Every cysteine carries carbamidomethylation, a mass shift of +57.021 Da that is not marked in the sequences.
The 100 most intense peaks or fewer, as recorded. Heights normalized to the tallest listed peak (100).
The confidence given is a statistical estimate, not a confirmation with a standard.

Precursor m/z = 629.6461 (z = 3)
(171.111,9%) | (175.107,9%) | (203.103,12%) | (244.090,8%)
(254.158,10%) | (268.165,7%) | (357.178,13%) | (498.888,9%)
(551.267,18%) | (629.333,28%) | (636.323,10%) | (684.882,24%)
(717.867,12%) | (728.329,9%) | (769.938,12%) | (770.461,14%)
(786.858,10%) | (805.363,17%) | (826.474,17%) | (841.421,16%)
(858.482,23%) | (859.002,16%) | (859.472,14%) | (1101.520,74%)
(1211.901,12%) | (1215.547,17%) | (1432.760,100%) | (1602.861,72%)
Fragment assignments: 728.329 (y6); 841.421 (y7); 1101.520 (y9); 551.267 (y9^2); 1215.547 (y10); 203.103 (b2); 805.363 (b14-NH3^2); 175.107 (a2); 357.178 (int. IDQ)
Suggested sequence: TTIDQLNPYLDSHQNK
Match probability: 0.90
PTMs: none; Chemical formula: C81H127N23O29; Mass error: -0.3 ppm; Intensity explained: 31%; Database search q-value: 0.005; Protein match: RE59932p (Dmel\CG12121, Q9W366); Residues: 82-97; Observed mass: 1885.916 Da

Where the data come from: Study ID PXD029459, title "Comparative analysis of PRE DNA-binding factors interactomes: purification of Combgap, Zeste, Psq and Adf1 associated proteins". Derived from Drosophila melanogaster. Sample conditions: strain: S2 cells; material: nuclear extract; extract: immunoprecipitation eluate. enzyme=trypsin. Run on Orbitrap Fusion Lumos.